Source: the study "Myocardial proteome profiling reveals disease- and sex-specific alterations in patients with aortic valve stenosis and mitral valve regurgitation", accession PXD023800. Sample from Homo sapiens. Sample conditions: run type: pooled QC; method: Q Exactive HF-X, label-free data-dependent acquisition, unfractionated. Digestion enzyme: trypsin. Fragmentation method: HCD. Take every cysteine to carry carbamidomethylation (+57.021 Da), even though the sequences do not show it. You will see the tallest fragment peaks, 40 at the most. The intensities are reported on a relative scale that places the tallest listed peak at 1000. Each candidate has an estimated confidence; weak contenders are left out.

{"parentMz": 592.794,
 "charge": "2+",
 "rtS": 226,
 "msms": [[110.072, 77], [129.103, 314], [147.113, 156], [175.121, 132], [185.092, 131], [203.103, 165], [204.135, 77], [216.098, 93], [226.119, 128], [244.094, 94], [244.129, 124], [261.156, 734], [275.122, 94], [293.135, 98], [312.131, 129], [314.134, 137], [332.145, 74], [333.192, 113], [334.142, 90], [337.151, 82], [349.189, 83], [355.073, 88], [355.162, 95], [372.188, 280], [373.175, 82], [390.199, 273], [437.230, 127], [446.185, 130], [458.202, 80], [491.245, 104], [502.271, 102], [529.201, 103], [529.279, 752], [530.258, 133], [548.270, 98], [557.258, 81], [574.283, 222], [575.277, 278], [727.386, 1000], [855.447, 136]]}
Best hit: GGSQQPQAQQR (confidence 0.90)
Modified residues: none
Backbone bonds with an ion: 4 of 10
Protein match: Sorbin and SH3 domain-containing protein 1 (SORBS1, Q9BX66)
Protein positions: 1210-1220
Organism: Homo sapiens
Precursor neutral mass: 1183.573 Da
Peak annotations:
y(1)+ +R: 175.121
y(4)+ +AQQ: 502.271
y(6)+ +PQ: 727.386
y(7)+ +Q: 855.447
b(5)+: 458.202
b(4)-H2O+: 312.131